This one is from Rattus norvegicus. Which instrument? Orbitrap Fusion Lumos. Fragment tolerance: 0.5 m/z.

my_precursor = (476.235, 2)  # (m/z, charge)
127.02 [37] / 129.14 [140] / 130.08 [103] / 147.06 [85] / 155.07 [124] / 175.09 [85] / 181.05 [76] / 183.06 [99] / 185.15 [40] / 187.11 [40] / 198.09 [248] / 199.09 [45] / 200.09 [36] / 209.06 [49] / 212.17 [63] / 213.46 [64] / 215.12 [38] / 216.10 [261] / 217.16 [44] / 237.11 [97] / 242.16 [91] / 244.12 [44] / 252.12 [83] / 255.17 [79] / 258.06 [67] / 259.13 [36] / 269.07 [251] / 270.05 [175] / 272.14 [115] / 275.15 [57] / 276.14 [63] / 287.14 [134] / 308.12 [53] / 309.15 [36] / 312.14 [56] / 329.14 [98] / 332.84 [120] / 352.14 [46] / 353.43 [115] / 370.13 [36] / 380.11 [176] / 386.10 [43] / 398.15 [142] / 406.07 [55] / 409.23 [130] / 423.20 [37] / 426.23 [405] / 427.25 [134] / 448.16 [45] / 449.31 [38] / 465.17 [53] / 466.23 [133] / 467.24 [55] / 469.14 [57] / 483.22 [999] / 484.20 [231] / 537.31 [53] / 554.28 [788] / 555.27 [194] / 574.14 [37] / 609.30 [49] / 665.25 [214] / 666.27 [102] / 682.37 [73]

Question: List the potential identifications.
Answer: [-17.0265]-QASQAGPGPR (near certain, 99%)

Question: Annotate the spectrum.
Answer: {"483.22": "y5", "554.28": "y6", "426.23": "y4", "484.20": "y5 isotope", "555.27": "y6 isotope", "380.11": "b4-18", "270.05": "b3", "398.15": "b4", "427.25": "y4 isotope", "466.23": "y5-17", "409.23": "y4-17", "155.07": "a2", "272.14": "y2", "183.06": "b2", "329.14": "y3", "242.16": "a3 or y5^2+", "175.09": "y1", "252.12": "b3-18", "255.17": "y2-17", "682.37": "y7", "469.14": "b5", "312.14": "y3-17", "537.31": "y6-17", "370.13": "a4"}

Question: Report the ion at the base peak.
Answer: The identity of the m/z 483.22 peak is y5: the last 5 residues (GPGPR), charge 1+.